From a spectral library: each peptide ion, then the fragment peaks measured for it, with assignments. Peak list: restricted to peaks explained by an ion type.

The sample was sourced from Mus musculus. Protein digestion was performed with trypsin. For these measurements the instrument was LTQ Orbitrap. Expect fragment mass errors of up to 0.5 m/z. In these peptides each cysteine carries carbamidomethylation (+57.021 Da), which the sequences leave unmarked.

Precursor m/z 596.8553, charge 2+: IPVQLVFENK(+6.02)
267.3 14 y2
438.2 12 b4
540.3 76 y9++
543.3 29 y4
551.6 71 b5
588.0 100 parent-H2O++
642.5 20 y5
643.4 6 y5 13C
650.4 11 b6
755.4 29 y6
779.4 17 b7-H2O
797.4 6 b7
866.5 10 y7-NH3
883.6 22 y7
926.5 29 b8
965.5 13 y8-NH3
982.5 22 y8
1079.5 15 y9
Est. probability: 0.99